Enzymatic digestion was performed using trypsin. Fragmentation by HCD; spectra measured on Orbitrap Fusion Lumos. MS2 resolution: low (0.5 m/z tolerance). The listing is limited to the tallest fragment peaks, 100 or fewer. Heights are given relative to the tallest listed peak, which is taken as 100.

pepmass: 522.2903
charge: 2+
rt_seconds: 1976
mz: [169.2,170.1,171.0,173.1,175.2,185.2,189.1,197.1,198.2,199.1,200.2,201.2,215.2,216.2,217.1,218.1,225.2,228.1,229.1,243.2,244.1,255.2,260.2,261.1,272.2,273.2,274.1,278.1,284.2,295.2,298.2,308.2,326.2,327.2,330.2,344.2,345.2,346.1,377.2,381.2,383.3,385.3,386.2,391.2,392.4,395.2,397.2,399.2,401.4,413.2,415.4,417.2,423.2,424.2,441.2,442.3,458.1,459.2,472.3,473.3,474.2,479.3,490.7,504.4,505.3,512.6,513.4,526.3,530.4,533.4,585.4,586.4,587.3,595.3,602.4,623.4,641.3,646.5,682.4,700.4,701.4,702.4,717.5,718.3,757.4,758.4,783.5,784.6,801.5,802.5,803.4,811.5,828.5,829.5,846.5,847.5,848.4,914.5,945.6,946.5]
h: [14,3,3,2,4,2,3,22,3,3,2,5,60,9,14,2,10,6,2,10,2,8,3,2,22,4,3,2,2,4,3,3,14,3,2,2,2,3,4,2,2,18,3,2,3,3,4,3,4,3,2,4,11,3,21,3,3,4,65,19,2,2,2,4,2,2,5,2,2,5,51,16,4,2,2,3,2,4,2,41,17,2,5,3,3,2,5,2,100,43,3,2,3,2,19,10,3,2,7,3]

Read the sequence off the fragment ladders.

With m/z 522.2903 and charge 2+, the precursor has a neutral mass of 1042.566 Da.

y series (read from the C-terminus; start 19.018, water plus a proton):
y1 175.2: +156.2 = R
y2 272.2: +97.0 = P
y3 385.3: +113.1 = L/I
y4 472.3: +87.0 = S
y5 585.4: +113.1 = L/I
y6 700.4: +115.0 = D
y7 801.5: +101.1 = T
y8 914.5: +113.0 = L/I
MH+ minus the last y ion: 129.1 = E

b series, N-terminal residue first, counted from a proton (1.007):
b2 243.2: +242.2 = tentatively E + L/I, or K/Q + N, order unknown
b3 344.2: +101.0 = T
b4 459.2: +115.0 = D

So the match is EITDLSLPR, and its mass works out to 1042.566 Da. The mass differences alone cannot distinguish L from I.

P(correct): 99%
Labelled peaks: 175.2 = y1 | 215.2 = a2 | 225.2 = b2-H2O | 243.2 = b2 | 255.2 = y2-NH3 | 272.2 = y2 | 326.2 = b3-H2O | 344.2 = b3 | 385.3 = y3 | 386.2 = y3 isotope | 441.2 = b4-H2O | 442.3 = b4-H2O isotope | 459.2 = b4 | 472.3 = y4 | 473.3 = y4 isotope | 585.4 = y5 | 586.4 = y5 isotope | 641.3 = b6-H2O | 682.4 = y6-H2O | 700.4 = y6 | 701.4 = y6 isotope | 783.5 = y7-H2O | 784.6 = y7-H2O isotope | 801.5 = y7 | 802.5 = y7 isotope | 914.5 = y8